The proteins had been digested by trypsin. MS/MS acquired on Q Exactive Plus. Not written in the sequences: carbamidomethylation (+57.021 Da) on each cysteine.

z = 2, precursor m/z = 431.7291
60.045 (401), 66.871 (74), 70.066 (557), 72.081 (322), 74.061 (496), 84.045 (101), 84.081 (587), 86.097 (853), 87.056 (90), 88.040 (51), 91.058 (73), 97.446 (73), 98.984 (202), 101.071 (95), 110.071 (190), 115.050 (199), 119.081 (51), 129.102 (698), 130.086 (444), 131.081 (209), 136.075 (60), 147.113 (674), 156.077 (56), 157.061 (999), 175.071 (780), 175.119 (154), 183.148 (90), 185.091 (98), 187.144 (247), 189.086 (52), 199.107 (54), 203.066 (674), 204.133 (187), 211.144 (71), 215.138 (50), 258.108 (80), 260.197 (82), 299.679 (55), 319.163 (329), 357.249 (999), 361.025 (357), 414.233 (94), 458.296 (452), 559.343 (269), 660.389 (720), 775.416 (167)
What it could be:
1. SDTTTPIK - near certain, 99%
PTMs: none | Calculated mass: 861.4444 Da | Intensity explained: 67% | Cleavages seen: 7 of 7 | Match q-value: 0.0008 | Specificity: one end was not made by the enzyme | Stretches of unproven order: none
Explained peaks:
60.045 401 a1
66.871 74 n/a
70.066 557 immonium P
72.081 322 n/a
74.061 496 immonium T
84.045 101 n/a
84.081 587 immonium K-NH3
86.097 853 immonium L/I
87.056 90 n/a
88.040 51 immonium D
91.058 73 n/a
97.446 73 n/a
98.984 202 n/a
101.071 95 n/a
110.071 190 n/a
115.050 199 n/a
119.081 51 n/a
129.102 698 y1-H2O
130.086 444 y1-NH3
131.081 209 n/a
136.075 60 n/a
147.113 674 y1
156.077 56 n/a
157.061 999 n/a
175.071 780 a2
175.119 154 n/a
183.148 90 int. PI-CO
185.091 98 n/a
187.144 247 n/a
189.086 52 n/a
199.107 54 int. TP
203.066 674 b2
204.133 187 n/a
211.144 71 int. PI
215.138 50 n/a
258.108 80 n/a
260.197 82 y2
299.679 55 n/a
319.163 329 n/a
357.249 999 y3
361.025 357 n/a
414.233 94 n/a
458.296 452 y4
559.343 269 y5
660.389 720 y6
775.416 167 y7